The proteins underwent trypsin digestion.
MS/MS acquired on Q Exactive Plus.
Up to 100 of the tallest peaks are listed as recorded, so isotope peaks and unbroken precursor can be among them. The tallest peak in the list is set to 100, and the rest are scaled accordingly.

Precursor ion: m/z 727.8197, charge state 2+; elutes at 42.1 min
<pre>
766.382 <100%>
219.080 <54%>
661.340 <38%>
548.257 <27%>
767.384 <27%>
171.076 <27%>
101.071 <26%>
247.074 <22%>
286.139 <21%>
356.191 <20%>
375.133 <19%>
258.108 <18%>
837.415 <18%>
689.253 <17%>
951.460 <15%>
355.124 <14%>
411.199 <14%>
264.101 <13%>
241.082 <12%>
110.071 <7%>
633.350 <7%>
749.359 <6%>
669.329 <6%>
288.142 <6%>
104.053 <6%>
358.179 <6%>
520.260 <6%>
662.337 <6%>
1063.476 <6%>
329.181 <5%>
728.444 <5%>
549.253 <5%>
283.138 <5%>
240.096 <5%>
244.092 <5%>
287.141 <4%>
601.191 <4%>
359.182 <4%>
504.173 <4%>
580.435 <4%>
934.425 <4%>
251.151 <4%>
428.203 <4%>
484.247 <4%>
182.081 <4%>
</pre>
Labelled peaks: 766.382 y7, 219.080 a2, 661.340 int(PGQQHL), 548.257 int(PGQQH), 767.384 y7 M+1, 101.071 imm Q, 247.074 b2, 356.191 y3, 375.133 b3, 258.108 int(QE), 837.415 y8, 689.253 b6, 951.460 y9, 411.199 int(PGQQ), 110.071 imm H, 749.359 y7-NH3, 669.329 y6, 104.053 imm M, 1063.476 y10-NH3, 283.138 int(NAP), 240.096 int(QE-H2O), 244.092 int(EN), 601.191 b5-NH3, 504.173 b4, 934.425 y9-NH3, 251.151 int(HL), 484.247 y4
ID: DMQENAPGQQHLS 99%
Modifications: none
Monoisotopic mass: 1453.6256 Da
Precursor mass error: -0.5 ppm
Explained intensity: 76%
Backbone bonds with an ion: 8 of 12
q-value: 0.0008
Observed mass: 1453.625 Da
Order taken from the database: D1-M2, G8-Q9, H11-S13